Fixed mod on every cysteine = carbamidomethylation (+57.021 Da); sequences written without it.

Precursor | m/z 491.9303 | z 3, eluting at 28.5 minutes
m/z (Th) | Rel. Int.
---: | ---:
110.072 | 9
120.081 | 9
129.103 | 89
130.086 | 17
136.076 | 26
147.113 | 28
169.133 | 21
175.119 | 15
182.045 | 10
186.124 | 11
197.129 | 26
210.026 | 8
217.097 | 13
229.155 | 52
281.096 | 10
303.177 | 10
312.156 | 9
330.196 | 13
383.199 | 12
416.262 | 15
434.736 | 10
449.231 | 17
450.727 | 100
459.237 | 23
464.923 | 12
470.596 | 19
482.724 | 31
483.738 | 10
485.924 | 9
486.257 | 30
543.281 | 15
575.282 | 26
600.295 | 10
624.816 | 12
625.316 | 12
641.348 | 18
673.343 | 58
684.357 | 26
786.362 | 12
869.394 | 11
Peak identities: 175.119: y1 +R; 303.177: y3 +GA; 416.262: y4 +L; 330.196: y6(2+) +DK; 575.282: y10(2+); 624.816: y11(2+) +V; 673.343: y12(2+) +P; 449.231: y12(3+); 543.281: y10-64(2+); 641.348: y12-64(2+); 470.596: precursor-64(3+); 485.924: precursor-18(3+); 486.257: precursor-17(3+); 625.316: y11(2+) isotope
Candidate peptides:
- KPVVEM(+15.99)DDKLGAR - very high, 99%
PTMs: oxidation on M6 | Formula: C62H108N18O21S | Theoretical neutral mass: 1472.7657 Da | Backbone bonds with an ion: 7 of 12 | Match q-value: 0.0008 | From protein: Nrf-5 (WBGene00101871, A0A2A6CSV1) | Taxon: Pristionchus pacificus

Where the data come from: Species in the dataset: Caenorhabditis briggsae and Pristionchus pacificus. The study tests whether the nematode GTSF-1 binds the RNA-dependent RNA polymerase RRF-3, rather than PIWI, across nematode species, and maps the binding domain. Immunoprecipitation with mass spectrometry of GTSF-1 from gravid adult lysates of C. briggsae and P. pacificus was compared with rabbit IgG control pull-downs or gtsf-1 deletion animals, with 4 biological replicates. Sample details: material: whole animals (gravid adults); genotype: wild type; treatment: IgG control (rabbit IgG); time: adult; extract: immunoprecipitation. Proteins were proteolysed with trypsin. Instrument used: Q Exactive Plus. Fragmentation used: HCD.